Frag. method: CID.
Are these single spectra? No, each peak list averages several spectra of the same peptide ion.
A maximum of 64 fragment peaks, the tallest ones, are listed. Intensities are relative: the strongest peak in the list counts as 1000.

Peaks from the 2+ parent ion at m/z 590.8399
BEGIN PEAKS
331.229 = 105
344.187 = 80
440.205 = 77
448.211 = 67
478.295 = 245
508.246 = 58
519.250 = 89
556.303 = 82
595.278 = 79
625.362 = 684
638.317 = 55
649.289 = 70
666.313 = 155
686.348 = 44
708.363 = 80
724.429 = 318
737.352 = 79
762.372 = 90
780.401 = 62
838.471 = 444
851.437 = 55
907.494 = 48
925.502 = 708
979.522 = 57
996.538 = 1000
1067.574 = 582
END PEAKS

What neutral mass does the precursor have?
1179.665 Da, calculated as (m/z − 1.00728) × 2.

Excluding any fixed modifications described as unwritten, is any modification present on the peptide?
No modification to report.

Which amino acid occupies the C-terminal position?
Lysine, K.

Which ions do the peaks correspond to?
- 996.538: y9+
- 925.502: y8+
- 625.362: y5+
- 1067.574: y10+
- 838.471: y7+
- 724.429: y6+
- 478.295: y4+
- 331.229: y3+
- 556.303: b6+
- 440.205: b5-NH3+
- 448.211: SNVF internal
- 508.246: NVFF internal
- 907.494: y8-H2O+

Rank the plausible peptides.
LAASNVFFIAK
Confidence in the match: 0.99

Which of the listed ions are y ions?
y3, y4, y5, y6, y7, y8, y9 and y10.

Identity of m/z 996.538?
m/z 996.538 = y9+; the last 9 residues (ASNVFFIAK), charge 1+.

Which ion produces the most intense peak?
At m/z 996.538: y9+, corresponding to the last 9 residues (ASNVFFIAK), charge 1+.